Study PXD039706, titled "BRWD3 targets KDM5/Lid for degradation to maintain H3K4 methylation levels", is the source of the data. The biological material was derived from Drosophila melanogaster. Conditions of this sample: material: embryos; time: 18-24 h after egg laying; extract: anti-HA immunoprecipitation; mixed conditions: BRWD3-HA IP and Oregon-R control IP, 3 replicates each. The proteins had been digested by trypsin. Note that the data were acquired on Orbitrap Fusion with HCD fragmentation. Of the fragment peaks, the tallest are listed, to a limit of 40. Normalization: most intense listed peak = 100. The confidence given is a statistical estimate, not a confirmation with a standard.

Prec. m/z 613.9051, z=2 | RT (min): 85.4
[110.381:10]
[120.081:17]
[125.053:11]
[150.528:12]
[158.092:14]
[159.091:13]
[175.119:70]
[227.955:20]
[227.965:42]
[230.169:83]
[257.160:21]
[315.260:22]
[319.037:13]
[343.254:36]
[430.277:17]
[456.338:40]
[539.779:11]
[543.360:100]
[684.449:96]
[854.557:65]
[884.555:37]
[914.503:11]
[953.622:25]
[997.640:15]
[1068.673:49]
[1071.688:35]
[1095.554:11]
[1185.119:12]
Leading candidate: [+229.1629]-LIIDLGVVR
Estimated confidence: 99%
Calculated monoisotopic mass: 1225.7961 Da
Precursor error: -0.4 ppm
Intensity explained: 69%
Neutral mass: 1225.796 Da
Order not shown by the fragments: I3-D4
Peak assignments: y1-NH3 at 158.09 | y1 at 175.12 | tag ion at 230.17 | y2-NH3 at 257.16 | a1 at 315.26 | b1 at 343.25 | y4 at 430.28 | b2 at 456.34 | y5 at 543.36 | b4 at 684.45 | b6 at 854.56 | y8 at 884.56 | b7 at 953.62